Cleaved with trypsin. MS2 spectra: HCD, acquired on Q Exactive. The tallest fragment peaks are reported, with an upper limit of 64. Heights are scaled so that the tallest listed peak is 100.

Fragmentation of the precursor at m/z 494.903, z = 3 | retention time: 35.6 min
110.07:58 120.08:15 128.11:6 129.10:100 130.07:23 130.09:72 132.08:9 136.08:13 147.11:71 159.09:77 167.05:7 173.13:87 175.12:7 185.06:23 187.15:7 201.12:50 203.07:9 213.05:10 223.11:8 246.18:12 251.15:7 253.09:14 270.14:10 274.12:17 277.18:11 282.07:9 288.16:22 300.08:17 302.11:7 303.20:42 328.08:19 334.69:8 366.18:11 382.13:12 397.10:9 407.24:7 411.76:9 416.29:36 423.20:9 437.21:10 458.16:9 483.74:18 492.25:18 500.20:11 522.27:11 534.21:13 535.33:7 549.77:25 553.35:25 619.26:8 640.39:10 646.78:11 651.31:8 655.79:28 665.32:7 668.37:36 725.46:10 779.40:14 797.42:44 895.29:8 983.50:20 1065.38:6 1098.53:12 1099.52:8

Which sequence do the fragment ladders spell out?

Precursor at m/z 494.903 and 3+, hence neutral mass 1481.687 Da.

With water plus a proton (19.018) as the starting point, the y ladder from the C-terminus reads:
y1 147.11: +128.09 = K
y2 246.18: +99.07 = V
y3 303.20: +57.02 = G
y4 416.29: +113.09 = L/I
y5 553.35: +137.06 = H
y6 668.37: +115.02 = D
y7 797.42: +129.05 = E
y8 983.50: +186.08 = W
y9 1098.53: +115.03 = D
Spacing between the final y ion and MH+: 384.16 = a gap of unknown composition

b-ion series, N-terminus onward, starting at 1.007 (a proton):
b2 201.12: +200.11 = a gap (could be L/I + S, or T + V, in either order)
b3 288.16: +87.04 = S
b ion 500.20: +212.04 = a gap of unknown composition

b 288.16 plus y 1098.53 differs from the neutral mass plus two protons by 97.01 = N(-17.03)

Result: [200.11]SN[-17.0265]DWEDHLGVK, incomplete where a mass is shown. L stands for leucine or isoleucine, which have the same mass.

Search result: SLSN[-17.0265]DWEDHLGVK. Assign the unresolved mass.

- SL: calculated 200.116, observed 200.11
Whole peptide: calculated 1481.679 Da, measured 1481.687.

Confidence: 90%
Fragment annotation: imm(H) (110.07), y1-H2O (129.10), y1-NH3 (130.09), y1 (147.11), imm(W) (159.09), int. SN[-17.0265]-H2O (167.05), a2 (173.13), int. SN[-17.0265] (185.06), b2 (201.12), int. N[-17.0265]D (213.05), y2 (246.18), int. HL (251.15), int. DH (253.09), b3-H2O (270.14), int. DW-CO (274.12), y5²⁺ (277.18), int. SN[-17.0265]D-H2O (282.07), b3 (288.16), int. SN[-17.0265]D (300.08), int. DW (302.11), y3 (303.20), y6²⁺ (334.69), int. DHL (366.18), int. EDH (382.13), int. HLGV (407.24), y4 (416.29), int. DHLG (423.20), y8-NH3²⁺ (483.74), y8²⁺ (492.25), b5 (500.20), b9²⁺ (534.21), y9²⁺ (549.77), y5 (553.35), b11²⁺ (619.26), y6 (668.37), y7-H2O (779.40), y7 (797.42), y8 (983.50), y9 (1098.53)